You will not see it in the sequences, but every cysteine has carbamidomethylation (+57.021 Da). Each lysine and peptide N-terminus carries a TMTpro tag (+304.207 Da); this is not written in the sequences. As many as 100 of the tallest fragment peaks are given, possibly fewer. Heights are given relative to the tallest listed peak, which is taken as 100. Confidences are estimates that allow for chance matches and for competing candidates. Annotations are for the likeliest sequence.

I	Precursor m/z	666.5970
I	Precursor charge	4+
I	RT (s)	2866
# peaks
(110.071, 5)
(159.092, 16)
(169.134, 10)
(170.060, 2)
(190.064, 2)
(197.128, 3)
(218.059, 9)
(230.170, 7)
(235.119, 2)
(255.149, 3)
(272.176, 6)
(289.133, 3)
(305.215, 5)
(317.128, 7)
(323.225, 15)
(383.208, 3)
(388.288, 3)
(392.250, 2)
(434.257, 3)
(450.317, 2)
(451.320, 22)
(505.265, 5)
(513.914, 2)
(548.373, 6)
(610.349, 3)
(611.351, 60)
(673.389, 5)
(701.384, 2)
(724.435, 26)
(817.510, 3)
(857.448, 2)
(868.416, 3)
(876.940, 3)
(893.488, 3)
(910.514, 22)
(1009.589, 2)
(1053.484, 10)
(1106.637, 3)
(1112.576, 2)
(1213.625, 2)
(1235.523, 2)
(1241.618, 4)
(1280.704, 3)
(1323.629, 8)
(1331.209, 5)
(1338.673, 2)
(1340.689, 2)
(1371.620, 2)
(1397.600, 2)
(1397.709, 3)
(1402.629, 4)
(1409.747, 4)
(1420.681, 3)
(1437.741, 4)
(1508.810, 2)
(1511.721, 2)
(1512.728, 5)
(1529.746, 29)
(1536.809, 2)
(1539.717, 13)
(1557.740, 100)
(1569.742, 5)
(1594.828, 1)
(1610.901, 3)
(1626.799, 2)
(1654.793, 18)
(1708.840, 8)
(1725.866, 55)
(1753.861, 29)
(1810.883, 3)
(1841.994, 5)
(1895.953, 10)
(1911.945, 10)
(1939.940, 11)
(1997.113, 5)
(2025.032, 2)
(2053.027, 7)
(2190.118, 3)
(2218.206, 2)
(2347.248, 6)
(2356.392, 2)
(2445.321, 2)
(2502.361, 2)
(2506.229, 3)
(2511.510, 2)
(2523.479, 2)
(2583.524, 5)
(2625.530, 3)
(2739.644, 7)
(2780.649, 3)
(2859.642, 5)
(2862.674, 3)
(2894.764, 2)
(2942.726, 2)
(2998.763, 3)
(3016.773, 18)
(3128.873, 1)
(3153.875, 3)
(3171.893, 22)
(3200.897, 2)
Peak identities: y1 +K at 451.32 | y2 +C at 611.35 | y3 +L at 724.44 | y4 +W at 910.51 | y5 +V at 1009.59 | y6 +P at 1106.64 | y10 at 1610.90 | b7 at 1053.48 | b9 +NR at 1323.63 | b10 +P at 1420.68 | b11 +H at 1557.74 | b12 +P at 1654.79 | b13 +V at 1753.86 | b14 +W at 1939.94 | b15 +L at 2053.03 | y4-NH3 at 893.49 | y14-H2O at 2025.03 | b11-H2O at 1539.72 | a11 at 1529.75 | a12 at 1626.80 | a13 at 1725.87 | a14 at 1911.95 | int(PV-CO) at 169.13 | int(PV) at 197.13 | int(PH) at 235.12 | int(PVW) at 383.21 | int(NRPH) at 505.27 | imm. H at 110.07 | imm. W at 159.09 | intact tag at 305.22
Candidates, best first:
* CGVETSN[Deamidated]NRPHPVWLCK (strong)
PTMs: deamidation on N7 | Formula: C103[13C]14H185N29[15N]4O33S2 | Error: -0.6 ppm | Backbone bonds with an ion: 9 of 16 | Protein match: Rabphilin-3A (Rph3a, P47709) | Position in protein: 122-138 | Precursor neutral mass: 2662.359 Da | Stretches of unproven order: C1-N7, N8-R9

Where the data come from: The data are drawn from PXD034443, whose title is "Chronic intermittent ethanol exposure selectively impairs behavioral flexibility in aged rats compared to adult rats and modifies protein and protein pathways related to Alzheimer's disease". Source organism: Rattus norvegicus. Sample conditions: material: hippocampus; time: young adult (8 weeks old at start); tmt mix: ethanol gavage and water gavage rats; fraction: 6. Proteolysis was carried out with trypsin. MS/MS acquired on Q Exactive HF.